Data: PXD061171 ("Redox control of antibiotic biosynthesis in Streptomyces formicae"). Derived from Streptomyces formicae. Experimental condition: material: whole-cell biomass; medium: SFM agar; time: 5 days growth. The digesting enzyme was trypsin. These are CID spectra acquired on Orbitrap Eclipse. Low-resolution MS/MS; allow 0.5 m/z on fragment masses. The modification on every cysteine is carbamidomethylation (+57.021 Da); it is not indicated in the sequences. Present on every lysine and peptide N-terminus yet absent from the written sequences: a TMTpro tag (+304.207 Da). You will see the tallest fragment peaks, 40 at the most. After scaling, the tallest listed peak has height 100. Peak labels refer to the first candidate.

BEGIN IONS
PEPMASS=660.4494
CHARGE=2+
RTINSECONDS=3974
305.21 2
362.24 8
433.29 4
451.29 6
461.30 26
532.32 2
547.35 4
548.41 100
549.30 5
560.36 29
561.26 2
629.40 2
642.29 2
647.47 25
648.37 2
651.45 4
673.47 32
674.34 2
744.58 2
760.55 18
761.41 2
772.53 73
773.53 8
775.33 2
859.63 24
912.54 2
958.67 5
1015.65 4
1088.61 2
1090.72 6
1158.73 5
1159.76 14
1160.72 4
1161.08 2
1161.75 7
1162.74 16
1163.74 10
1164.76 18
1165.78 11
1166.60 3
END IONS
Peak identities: 451.29 y1; 548.41 y2; 647.47 y3; 760.55 y4; 859.63 y5; 958.67 y6; 362.24 b1; 461.30 b2; 560.36 b3; 673.47 b4; 772.53 b5; 629.40 y3-H2O; 532.32 a3; 651.45 p-H2O²⁺; 549.30 y2 13C; 561.26 b3 13C; 648.37 y3 13C; 674.34 b4 13C; 761.41 y4 13C; 773.53 b5 13C
Top hit: GVVIVPK
Assignment confidence: very strong
Theoretical neutral mass: 1318.8834 Da
Explained intensity: 76%
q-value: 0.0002
Source protein: Probable transcriptional regulatory protein KY5_1305c (KY5_1305c, A0A291Q478)
Location: 139-145
Taxon: Streptomyces formicae
Measured neutral mass: 1318.884 Da
Order taken from the database: none